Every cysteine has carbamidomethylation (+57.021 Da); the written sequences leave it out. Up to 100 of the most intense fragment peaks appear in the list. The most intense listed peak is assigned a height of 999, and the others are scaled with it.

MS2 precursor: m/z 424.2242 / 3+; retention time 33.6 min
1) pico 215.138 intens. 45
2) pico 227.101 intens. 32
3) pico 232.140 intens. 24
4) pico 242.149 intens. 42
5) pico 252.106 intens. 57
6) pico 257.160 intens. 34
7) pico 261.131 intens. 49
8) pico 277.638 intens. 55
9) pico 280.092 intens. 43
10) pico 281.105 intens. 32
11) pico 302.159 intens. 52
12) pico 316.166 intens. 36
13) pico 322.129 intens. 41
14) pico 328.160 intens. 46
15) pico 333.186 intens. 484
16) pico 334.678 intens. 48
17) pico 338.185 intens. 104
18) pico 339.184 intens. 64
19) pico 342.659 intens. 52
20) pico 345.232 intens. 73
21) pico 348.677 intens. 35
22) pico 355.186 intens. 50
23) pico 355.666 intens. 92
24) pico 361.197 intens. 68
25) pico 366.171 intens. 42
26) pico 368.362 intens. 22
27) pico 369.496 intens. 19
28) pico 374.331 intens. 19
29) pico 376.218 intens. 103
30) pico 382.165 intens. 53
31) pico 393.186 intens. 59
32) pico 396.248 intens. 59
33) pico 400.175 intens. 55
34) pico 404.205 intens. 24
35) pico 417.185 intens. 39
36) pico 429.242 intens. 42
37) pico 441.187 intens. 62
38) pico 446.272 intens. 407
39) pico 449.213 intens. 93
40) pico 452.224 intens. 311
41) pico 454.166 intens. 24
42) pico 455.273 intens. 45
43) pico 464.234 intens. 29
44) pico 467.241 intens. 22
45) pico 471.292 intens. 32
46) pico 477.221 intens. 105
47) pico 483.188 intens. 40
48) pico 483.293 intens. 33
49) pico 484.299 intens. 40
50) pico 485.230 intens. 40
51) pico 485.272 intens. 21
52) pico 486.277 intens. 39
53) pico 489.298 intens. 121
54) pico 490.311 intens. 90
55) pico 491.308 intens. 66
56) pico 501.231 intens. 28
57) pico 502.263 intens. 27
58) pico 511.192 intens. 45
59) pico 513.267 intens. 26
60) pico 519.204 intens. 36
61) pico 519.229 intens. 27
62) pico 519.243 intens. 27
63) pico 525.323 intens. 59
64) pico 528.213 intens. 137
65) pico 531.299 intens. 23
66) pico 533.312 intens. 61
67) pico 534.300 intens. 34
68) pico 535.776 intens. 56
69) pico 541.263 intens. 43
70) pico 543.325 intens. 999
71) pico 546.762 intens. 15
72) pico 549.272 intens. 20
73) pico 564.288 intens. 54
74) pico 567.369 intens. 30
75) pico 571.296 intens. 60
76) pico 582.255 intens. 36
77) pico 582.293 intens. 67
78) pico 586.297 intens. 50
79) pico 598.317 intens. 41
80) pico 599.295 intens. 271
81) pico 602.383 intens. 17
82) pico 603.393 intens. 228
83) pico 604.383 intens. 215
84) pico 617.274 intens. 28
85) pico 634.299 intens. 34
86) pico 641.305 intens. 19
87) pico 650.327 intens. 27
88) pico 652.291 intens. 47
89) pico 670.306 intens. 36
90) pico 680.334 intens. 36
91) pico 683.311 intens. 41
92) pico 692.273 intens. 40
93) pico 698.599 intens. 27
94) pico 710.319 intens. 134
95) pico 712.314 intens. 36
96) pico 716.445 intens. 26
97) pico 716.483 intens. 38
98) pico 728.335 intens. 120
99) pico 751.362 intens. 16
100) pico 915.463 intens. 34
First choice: SIHNFEPITGR
Estimated confidence: firm
Modified residues: none
Molecular formula: C56H87N17O17
Explained intensity: 45%
Termini: one end was not made by the enzyme
Peak assignments:
215.138  internal IT
227.101  internal EP
232.140  y2
316.166  y3-NH3
333.186  y3
338.185  b3
355.666  b6-H2O(2+)
429.242  y4-NH3
446.272  y4
452.224  b4
467.241  y8(2+)
535.776  y9(2+)
543.325  y5
571.296  a5
599.295  b5
710.319  b6-H2O
728.335  b6
915.463  y8-H2O

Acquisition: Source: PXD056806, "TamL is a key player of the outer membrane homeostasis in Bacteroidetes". Sample source (organism): Flavobacterium johnsoniae. Conditions of this sample: medium: CYE medium. Enzyme: trypsin. Run on timsTOF Pro.